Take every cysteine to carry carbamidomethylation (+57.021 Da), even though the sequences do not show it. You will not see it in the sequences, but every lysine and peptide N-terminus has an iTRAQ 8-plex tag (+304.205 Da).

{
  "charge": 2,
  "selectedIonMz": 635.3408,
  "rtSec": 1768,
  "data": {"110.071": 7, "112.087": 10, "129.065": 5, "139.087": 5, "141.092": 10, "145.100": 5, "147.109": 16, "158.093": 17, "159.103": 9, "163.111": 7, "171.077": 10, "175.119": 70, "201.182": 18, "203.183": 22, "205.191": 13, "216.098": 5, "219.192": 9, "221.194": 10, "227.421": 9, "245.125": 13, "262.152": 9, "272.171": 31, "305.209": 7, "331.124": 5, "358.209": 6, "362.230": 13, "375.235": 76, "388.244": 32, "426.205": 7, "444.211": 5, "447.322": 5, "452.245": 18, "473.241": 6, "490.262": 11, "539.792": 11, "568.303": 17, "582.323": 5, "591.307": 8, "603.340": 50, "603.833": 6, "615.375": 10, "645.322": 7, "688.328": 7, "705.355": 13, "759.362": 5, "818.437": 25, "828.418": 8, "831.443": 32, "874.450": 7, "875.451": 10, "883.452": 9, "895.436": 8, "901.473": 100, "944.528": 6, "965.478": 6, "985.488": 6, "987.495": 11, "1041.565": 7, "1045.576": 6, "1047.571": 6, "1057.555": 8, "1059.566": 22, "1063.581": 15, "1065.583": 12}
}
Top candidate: M[+15.9949]LNTDLSR - confident
Modified residues: oxidation on M1 | Chemical formula: C45[13C]7H92N15[15N]O18S | Intensity explained: 39% | Cleavages seen: 7 of 7 | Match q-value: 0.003
Explained peaks:
imm. R-NH3	112.09
y1-NH3	158.09
y1	175.12
y2-NH3	245.13
y2	262.15
int NTD	331.12
y3-NH3	358.21
y3	375.24
int LNTD	444.21
b1	452.25
y4-NH3	473.24
y4	490.26
y5	591.31
precursor-CH4SO²⁺	603.34
b3-CH4SO	615.38
y6-NH3	688.33
y6	705.36
y7	818.44
b5	895.44
b6-CH4SO	944.53

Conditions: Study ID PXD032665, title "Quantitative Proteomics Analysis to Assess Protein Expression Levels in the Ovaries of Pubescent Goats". Source species: Capra hircus. Sample conditions: strain: Anhui white goat; material: ovary; itraq mix: prepubertal and pubertal ovaries. The protein sample was treated with trypsin for digestion. Acquisition instrument: Q Exactive HF.